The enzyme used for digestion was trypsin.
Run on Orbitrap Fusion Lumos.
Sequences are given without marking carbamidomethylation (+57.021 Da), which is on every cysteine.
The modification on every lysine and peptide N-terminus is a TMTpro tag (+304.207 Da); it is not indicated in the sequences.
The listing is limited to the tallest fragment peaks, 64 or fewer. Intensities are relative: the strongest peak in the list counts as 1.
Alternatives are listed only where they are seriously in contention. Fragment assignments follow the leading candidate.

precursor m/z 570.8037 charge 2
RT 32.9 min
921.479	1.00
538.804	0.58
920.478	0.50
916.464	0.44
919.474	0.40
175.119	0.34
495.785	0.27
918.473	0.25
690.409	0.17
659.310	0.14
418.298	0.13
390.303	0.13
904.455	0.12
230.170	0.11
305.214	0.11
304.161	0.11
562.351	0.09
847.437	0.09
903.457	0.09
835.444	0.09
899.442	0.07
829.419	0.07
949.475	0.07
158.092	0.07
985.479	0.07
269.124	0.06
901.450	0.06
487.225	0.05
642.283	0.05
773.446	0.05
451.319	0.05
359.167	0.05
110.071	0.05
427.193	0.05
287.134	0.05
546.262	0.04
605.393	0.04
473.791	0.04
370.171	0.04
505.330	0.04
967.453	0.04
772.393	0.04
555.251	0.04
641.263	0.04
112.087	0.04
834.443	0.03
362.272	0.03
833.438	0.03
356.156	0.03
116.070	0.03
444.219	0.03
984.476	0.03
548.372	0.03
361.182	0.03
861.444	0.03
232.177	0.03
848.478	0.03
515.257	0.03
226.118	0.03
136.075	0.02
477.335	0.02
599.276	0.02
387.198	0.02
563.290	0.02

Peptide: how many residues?
The peptide has 8 residues.

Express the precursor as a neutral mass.
The calculation (m/z − 1.00728) × 2 returns 1139.593 Da.

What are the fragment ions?
y1 +R: 175.12
y2 +E: 304.16
b1 +I: 418.30
b2 +S: 505.33
b3 +G: 562.35
b5 +AG: 690.41
y1-NH3: 158.09
y2-NH3: 287.13
y3-CH4SO: 387.20
y4-CH4SO: 444.22
y5-CH4SO: 515.26
y7-CH4SO: 659.31
b6-CH4SO: 773.45
a1: 390.30
a2: 477.34
parent-CH4SO++: 538.80
Imm-R-NH3: 112.09
cleaved tag: 305.21

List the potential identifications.
ISGAGM(+15.99)ER
Est. probability: 99%
Lower-ranked matches: none found